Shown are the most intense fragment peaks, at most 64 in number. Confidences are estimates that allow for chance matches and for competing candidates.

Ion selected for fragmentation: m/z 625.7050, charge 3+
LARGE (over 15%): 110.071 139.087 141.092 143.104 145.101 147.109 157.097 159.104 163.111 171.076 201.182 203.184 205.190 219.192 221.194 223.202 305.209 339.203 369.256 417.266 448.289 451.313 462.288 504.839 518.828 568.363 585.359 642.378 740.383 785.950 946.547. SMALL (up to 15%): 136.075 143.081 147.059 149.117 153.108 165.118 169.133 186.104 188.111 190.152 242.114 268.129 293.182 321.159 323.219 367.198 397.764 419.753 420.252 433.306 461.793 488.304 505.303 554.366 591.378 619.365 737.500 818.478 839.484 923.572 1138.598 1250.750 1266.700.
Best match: [iTRAQ8plex]-K[iTRAQ8plex]GELVDC[Propionamide]K[iTRAQ8plex]
Probability correct: 90%
Elemental formula: C61[13C]21H143N20[15N]3O23S
Theoretical neutral mass: 1874.1063 Da
Cleavages seen: 7 of 7
Organism: Capra hircus
Matched peaks: 462.29 b3^2+; 518.83 b4^2+; 451.31 y1; 369.26 b1^2+; 305.21 whole tag; 740.38 y3; 568.36 b5^2+; 1138.60 y7; 397.76 b2^2+; 737.50 b1; 923.57 b3; 1250.75 b6; 433.31 y1-H2O

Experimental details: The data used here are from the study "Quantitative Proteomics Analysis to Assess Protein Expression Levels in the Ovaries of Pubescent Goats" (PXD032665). The origin of the sample is Capra hircus. Recorded for this sample: strain: Anhui white goat; material: ovary; itraq mix: prepubertal and pubertal ovaries. The protease used was trypsin. Acquired on Q Exactive HF.